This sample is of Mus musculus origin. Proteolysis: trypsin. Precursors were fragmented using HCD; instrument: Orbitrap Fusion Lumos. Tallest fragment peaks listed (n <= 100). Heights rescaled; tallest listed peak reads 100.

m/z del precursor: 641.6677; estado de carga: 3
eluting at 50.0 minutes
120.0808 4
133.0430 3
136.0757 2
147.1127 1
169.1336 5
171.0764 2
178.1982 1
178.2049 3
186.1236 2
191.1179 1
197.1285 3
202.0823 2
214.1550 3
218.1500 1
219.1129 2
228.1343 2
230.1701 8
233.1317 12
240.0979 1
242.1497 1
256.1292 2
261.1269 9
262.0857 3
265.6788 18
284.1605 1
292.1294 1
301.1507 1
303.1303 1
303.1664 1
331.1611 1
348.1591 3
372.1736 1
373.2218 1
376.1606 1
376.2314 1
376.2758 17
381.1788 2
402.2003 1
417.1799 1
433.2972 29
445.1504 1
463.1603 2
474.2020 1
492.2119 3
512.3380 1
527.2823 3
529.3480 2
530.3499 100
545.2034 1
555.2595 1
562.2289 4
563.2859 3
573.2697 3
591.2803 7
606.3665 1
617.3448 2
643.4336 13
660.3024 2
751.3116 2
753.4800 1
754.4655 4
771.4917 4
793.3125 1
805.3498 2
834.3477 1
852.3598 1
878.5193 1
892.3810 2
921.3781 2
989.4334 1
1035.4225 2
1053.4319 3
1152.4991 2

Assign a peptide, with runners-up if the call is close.
M[Oxidation]LSSGVC[Carbamidomethyl]TSNVQLPGK[TMT6plex] (prob. 99%)

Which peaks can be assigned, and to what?
376.2758 y1; 433.2972 y2; 530.3499 y3; 265.6788 y3²⁺; 643.4336 y4; 771.4917 y5; 261.1269 b2; 348.1591 b3; 492.2119 b5; 591.2803 b6; 751.3116 b7; 852.3598 b8; 1053.4319 b10; 1152.4991 b11; 512.3380 y3-H2O; 754.4655 y5-NH3; 197.1285 b2-CH4SO; 284.1605 b3-CH4SO; 417.1799 b4-H2O; 474.2020 b5-H2O; 527.2823 b6-CH4SO; 573.2697 b6-H2O; 834.3477 b8-H2O; 921.3781 b9-H2O; 989.4334 b10-CH4SO; 1035.4225 b10-H2O; 233.1317 a2; 563.2859 a6; 202.0823 int(SN); 214.1550 int(QL-CO); 228.1343 int(VQ); 242.1497 int(QL); 262.0857 int(C[Carbamidomethyl]T); 301.1507 int(SNV); 303.1303 int(TSN); 331.1611 int(SSGV); 402.2003 int(TSNV); 463.1603 int(C[Carbamidomethyl]TSN); 133.0430 imm(C(cam)); 230.1701 cleaved tag

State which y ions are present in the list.
y1, y2, y3, y4 and y5.

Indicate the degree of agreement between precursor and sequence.
The deviation from the calculated m/z of 641.6674 is +0.4 ppm.

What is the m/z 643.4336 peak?
What appears at m/z 643.4336 is y4, namely the last 4 residues (LPGK), charge 1+.